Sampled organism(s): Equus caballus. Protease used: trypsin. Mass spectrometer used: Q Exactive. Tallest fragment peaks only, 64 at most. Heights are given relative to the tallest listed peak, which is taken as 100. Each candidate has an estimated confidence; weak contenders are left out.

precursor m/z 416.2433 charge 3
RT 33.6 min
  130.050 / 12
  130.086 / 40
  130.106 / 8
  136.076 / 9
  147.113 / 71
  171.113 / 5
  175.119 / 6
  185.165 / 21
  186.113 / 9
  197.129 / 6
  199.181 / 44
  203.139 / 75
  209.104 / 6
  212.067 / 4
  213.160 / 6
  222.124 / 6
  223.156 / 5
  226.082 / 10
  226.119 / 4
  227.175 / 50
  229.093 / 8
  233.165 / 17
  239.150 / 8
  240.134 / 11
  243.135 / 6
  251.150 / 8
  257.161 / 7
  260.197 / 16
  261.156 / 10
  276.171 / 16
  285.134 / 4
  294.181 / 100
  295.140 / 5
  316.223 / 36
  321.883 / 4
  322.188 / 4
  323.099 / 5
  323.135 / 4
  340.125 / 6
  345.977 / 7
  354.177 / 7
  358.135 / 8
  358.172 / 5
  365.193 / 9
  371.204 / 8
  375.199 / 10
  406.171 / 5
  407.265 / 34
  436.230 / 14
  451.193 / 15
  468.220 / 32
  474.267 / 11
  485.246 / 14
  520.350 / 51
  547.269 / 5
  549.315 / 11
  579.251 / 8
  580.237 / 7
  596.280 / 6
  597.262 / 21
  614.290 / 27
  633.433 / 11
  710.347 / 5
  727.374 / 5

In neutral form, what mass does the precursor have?
Take the m/z, subtract 1.00728, multiply what remains by 3, and you get 1245.708 Da.

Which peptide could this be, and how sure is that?
KQNNEILLFK
Match confidence: secure

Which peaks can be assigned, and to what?
147.11 [y1 +K]; 294.18 [y2 +F]; 407.27 [y3 +L]; 520.35 [y4 +L]; 633.43 [y5 +I]; 257.16 [b2 +KQ]; 371.20 [b3 +N]; 485.25 [b4 +N]; 614.29 [b5 +E]; 727.37 [b6 +I]; 130.09 [y1-17]; 276.17 [y2-18]; 239.15 [b2-18]; 240.13 [b2-17]; 354.18 [b3-17]; 468.22 [b4-17]; 596.28 [b5-18]; 597.26 [b5-17]; 710.35 [b6-17]; 199.18 [IL-28 internal]; 227.18 [IL internal]; 229.09 [NN internal]; 243.14 [EI internal]; 340.13 [NNE-18 internal]; 358.14 [NNE internal]
Probable co-eluting peptide: NLHALILVNNK (3+, m/z 416.92): 261.16 [y2]; 365.19 [b3]; 375.20 [y3]; 436.23 [b4]; 474.27 [y4]; 549.32 [b5]